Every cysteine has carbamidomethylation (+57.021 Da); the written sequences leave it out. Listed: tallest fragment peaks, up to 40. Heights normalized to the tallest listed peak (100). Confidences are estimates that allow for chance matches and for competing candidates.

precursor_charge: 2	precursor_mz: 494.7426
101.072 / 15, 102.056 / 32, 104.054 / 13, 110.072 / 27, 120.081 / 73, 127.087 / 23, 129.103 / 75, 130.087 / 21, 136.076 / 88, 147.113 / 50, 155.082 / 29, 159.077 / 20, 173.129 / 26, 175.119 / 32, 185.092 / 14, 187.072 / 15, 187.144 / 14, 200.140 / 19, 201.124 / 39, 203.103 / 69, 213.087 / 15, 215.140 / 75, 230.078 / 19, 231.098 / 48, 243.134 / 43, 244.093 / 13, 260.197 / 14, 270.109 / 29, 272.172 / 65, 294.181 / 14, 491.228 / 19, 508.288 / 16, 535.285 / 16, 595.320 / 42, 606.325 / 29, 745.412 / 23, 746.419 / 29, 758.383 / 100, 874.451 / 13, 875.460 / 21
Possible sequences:
#1 TEYSFSVR (0.98)
Chemical formula: C44H65N11O15
Calculated monoisotopic mass: 987.4662 Da
Error: +4.5 ppm
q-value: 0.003
Protein match: Uncharacterized protein LOC116293578 (LOC116293578, A0A6P8HWC7)
Location: 1371-1378
Neutral mass: 987.471 Da
Residues whose order the peaks leave open: T1-E2, F5-V7
Matched peaks: y6 758.38, imm Y 136.08, imm F 120.08, a2 203.10, b2 231.10, y5 595.32, y1 175.12, imm E 102.06, y4 508.29, b2-H2O 213.09

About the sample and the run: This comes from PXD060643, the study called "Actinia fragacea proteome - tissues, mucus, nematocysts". The biological source of the sample is Actinia fragacea. Sample details: extract: SDT buffer protein extract, trypsin digest. The protease here was trypsin. Setup: Q Exactive HF, HCD.